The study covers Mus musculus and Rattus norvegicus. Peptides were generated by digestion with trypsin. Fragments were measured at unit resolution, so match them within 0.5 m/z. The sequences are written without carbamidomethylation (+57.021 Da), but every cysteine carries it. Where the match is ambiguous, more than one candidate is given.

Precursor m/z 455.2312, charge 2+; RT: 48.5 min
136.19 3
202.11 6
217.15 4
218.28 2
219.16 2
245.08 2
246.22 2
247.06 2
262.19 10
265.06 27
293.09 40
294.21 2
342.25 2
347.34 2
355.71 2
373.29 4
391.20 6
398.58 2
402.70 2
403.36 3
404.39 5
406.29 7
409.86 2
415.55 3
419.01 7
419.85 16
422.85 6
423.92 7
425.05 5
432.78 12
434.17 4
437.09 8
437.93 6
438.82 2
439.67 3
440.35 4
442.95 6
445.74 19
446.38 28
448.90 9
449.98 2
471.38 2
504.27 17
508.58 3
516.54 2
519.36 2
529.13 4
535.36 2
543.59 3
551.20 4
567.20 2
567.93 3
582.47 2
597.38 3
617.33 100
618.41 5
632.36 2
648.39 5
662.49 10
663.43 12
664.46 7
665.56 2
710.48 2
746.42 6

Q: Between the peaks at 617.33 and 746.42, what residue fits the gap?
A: The spacing of 129.09 matches glutamate (E), whose residue mass is 129.04.

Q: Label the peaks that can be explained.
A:
617.33  y5
293.09  b2
446.38  precursor-H2O++
265.06  a2
504.27  y4
262.19  y2
406.29  b3
746.42  y6
391.20  y3
648.39  b5
618.41  y5 iso1
519.36  b4

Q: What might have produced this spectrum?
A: YELLEDK
Match confidence: 99%
Lower-ranked matches: none

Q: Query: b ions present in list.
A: b2, b3, b4 and b5.

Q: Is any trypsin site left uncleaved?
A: No site was missed.